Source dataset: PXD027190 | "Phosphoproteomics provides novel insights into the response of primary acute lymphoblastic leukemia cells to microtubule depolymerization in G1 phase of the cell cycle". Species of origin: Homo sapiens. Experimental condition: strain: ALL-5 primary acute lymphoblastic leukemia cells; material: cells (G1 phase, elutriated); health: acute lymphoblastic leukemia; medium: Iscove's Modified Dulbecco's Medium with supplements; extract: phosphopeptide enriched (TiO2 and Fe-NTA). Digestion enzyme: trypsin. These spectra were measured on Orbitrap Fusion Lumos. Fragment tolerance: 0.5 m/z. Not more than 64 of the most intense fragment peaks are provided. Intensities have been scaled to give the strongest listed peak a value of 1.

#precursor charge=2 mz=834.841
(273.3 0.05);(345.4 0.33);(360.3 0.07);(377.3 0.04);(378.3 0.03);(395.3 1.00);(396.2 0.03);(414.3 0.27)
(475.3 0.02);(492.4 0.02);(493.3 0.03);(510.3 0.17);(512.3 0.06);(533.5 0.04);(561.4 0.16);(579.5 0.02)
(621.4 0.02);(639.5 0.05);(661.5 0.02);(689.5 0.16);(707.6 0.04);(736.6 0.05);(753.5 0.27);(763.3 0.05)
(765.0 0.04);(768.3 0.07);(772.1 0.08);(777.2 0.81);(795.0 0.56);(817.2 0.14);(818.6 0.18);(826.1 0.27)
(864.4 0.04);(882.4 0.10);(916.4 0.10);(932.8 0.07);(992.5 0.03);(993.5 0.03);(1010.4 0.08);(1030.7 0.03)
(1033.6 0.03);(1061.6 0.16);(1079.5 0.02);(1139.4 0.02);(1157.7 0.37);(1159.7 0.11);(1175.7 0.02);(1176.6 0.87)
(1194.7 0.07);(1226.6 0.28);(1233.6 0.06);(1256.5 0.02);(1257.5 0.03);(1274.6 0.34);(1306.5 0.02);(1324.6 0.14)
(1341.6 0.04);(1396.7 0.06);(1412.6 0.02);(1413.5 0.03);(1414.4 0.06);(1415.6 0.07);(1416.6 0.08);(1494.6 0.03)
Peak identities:
- b1, 345.4
- y3, 395.3
- y3 iso1, 396.2
- b2-H3PO4, 414.3
- y4-H2O, 492.4
- y4-NH3, 493.3
- y4, 510.3
- b2, 512.3
- b3-H3PO4, 561.4
- y5-H2O, 621.4
- y5, 639.5
- b4-H3PO4, 689.5
- y6, 753.5
- b5-H3PO4, 818.6
- precursor-H2O²⁺, 826.1
- y7-H2O, 864.4
- y7, 882.4
- b5, 916.4
- y8-H2O, 992.5
- y8, 1010.4
- b6, 1030.7
- b7-H3PO4, 1061.6
- y9, 1157.7
- b7, 1159.7
- b8-H3PO4, 1176.6
- y10-H3PO4, 1226.6
- b9-H3PO4, 1233.6
- b8, 1274.6
- y10, 1324.6
- b10-H3PO4, 1396.7
- b10, 1494.6
Leading candidate: [+229.1629]-DS[+79.9663]FQENEDGYR
P(correct): 0.99
PTMs: a TMT 6/10/11-plex tag on the N-terminus and phosphorylation on S2 | Molecular formula: C64[13C]4H99N17[15N]O29P | Calculated mass: 1667.6668 Da | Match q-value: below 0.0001 | Protein's organism: Homo sapiens | Order taken from the database: G9-Y10